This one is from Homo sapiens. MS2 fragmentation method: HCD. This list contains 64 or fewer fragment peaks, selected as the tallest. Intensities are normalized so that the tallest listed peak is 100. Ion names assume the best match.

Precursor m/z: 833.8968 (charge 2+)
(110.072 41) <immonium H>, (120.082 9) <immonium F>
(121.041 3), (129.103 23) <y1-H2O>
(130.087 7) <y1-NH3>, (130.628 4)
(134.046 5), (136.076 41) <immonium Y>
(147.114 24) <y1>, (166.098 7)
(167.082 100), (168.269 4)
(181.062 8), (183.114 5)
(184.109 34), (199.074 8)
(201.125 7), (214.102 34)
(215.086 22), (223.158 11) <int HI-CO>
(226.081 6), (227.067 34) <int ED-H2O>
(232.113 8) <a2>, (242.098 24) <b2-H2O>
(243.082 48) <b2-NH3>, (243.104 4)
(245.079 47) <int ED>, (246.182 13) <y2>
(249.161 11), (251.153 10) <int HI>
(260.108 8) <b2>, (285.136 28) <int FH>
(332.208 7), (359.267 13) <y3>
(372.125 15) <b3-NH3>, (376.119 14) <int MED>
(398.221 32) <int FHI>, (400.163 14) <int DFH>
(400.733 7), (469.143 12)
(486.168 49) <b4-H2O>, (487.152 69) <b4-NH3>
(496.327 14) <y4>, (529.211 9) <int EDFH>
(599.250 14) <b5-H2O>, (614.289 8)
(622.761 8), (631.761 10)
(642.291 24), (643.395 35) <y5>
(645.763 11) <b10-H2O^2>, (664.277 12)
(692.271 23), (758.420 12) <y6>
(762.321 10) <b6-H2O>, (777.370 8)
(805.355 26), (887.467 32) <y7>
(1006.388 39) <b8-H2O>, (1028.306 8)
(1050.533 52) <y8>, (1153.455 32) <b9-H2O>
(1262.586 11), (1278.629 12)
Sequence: QMEDLYEDFHIVK 0.99
Mods: none; Formula: C75H111N17O24S; Monoisotopic mass: 1665.7709 Da; Precursor mass error: +4.9 ppm; Intensity explained: 66%; Cleavages seen: 9 of 12; Organism: Homo sapiens; Measured neutral mass: 1665.779 Da; Residues whose order the peaks leave open: Q1-M2, E3-L5